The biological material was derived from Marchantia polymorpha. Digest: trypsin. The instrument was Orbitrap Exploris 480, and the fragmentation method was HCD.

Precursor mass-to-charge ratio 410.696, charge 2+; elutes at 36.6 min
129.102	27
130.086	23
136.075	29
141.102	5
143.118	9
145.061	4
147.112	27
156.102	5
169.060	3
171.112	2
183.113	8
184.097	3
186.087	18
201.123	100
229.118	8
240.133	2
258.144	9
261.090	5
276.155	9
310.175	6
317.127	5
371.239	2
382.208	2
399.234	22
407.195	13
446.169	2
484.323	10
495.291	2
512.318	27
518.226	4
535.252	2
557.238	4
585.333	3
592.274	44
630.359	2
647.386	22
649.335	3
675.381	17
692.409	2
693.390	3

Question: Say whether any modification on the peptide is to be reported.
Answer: No, none.

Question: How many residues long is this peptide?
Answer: 7 residues long.

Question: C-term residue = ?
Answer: Lysine, symbol K.

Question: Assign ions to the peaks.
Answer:
ion	m/z
y1	147.112
y2	276.155
y3	407.195
y4	535.252
y5	592.274
b2	229.118
y1-H2O	129.102
y1-NH3	130.086
y4-NH3	518.226
a2	201.123
a3	258.144
LG-CO internal	143.118
LG internal	171.112
GQ internal	186.087
ME internal	261.090
GQM internal	317.127
GQME internal	446.169

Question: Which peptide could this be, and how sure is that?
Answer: {"DLGQMEK": 0.99}

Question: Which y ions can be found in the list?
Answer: y1, y2, y3, y4 and y5.

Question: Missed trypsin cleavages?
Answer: Missed cleavages: none.

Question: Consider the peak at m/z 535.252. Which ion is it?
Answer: The annotation at m/z 535.252 is y4, which stands for the last 4 residues (QMEK), charge 1+.